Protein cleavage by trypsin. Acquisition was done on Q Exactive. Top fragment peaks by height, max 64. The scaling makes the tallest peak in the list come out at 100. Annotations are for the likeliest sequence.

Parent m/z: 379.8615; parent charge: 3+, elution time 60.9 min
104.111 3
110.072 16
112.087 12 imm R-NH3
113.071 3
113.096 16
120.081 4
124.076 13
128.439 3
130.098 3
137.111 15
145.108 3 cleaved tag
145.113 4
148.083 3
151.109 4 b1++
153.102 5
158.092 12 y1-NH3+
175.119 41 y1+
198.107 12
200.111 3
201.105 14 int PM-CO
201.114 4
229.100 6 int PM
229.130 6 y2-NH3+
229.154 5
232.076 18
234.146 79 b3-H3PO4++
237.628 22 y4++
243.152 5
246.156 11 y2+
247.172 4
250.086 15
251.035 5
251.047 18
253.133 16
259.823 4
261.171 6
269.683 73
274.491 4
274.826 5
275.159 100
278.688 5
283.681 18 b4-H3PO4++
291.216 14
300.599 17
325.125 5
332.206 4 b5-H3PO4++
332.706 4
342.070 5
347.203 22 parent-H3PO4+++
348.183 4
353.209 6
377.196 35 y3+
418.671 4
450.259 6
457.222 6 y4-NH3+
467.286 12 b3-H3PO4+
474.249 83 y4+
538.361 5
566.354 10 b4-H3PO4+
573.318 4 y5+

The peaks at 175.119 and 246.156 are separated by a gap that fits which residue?
Delta = 71.037; match: alanine (A) (residue mass 71.037).

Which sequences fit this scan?
(+144.10)-RPS(+79.97)VPMAR
Assignment confidence: 99%

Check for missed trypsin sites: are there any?
No missed cleavages.

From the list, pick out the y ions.
y1, y2, y3, y4 and y5.